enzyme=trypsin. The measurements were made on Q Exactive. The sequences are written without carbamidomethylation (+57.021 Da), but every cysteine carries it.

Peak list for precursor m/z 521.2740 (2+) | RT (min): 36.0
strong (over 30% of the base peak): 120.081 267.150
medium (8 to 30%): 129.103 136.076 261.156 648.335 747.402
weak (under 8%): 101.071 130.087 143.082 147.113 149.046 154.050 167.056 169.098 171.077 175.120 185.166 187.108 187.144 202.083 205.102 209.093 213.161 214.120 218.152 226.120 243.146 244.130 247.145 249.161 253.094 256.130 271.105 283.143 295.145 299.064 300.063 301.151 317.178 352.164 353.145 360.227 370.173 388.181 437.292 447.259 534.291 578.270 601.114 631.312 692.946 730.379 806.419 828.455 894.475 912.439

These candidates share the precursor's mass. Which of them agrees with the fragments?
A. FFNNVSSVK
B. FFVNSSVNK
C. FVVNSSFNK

B = FFVNSSVNK.

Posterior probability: 0.99
Ions assigned: 120.08 Imm-F | 129.10 y_1-H2O | 130.09 y_1-NH3 | 147.11 y_1 | 169.10 SV-H2O internal | 187.11 SV internal | 202.08 NS internal | 214.12 VN internal | 243.15 y_2-H2O | 244.13 y_2-NH3 | 247.15 FV internal | 261.16 y_2 | 267.15 a_2 | 283.14 VNS-H2O internal | 295.15 b_2 | 301.15 VNS internal | 360.23 y_3 | 447.26 y_4 | 534.29 y_5 | 578.27 b_5-NH3 | 631.31 y_6-NH3 | 648.34 y_6 | 730.38 y_7-NH3 | 747.40 y_7 | 894.48 y_8